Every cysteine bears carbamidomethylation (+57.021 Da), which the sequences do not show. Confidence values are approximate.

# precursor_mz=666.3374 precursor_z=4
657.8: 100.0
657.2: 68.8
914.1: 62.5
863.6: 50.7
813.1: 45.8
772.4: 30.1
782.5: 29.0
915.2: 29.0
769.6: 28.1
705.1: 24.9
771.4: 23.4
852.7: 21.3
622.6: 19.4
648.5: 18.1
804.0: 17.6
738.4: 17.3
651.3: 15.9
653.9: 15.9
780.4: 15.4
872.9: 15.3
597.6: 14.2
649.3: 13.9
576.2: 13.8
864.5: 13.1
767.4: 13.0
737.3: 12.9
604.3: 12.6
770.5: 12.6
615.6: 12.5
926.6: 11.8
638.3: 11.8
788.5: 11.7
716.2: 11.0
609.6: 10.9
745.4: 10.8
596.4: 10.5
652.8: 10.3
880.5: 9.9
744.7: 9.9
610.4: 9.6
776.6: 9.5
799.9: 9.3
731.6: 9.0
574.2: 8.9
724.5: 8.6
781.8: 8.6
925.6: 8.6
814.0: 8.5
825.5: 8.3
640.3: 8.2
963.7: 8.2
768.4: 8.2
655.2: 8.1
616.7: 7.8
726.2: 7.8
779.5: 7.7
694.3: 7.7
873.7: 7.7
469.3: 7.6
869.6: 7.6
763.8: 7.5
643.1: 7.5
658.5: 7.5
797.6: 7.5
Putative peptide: MKDAGAYVTTSESMLLALVGGASHPR (prob. 90%)
Elemental formula: C114H188N32O37S2
Calculated monoisotopic mass: 2661.3255 Da
Precursor mass error: -1.9 ppm
Share of listed intensity explained: 24%
Bond coverage: 8 of 25
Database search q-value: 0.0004
Observed mass: 2661.320 Da
Labelled peaks: b9^2+ 469.3, b6 574.2, y14^2+ 705.1, b7 737.3, y15^2+ 769.6, y8 780.4, y16^2+ 813.1, y17^2+ 863.6, y18^2+ 914.1, y19^2+ 963.7

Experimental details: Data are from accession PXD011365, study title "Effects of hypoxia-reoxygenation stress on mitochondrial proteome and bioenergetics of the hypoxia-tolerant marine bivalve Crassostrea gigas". The material is from Magallana gigas. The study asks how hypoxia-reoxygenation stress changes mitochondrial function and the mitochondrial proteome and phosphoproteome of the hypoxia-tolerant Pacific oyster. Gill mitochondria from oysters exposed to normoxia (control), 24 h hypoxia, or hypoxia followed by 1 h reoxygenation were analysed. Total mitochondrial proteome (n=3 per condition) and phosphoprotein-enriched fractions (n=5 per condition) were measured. The sample: material: gill mitochondria; extract: phosphoprotein-enriched mitochondrial proteins. Protein cleavage by trypsin. The fragments were produced by CID. Fragment masses are of low resolution, good to about 0.5 m/z.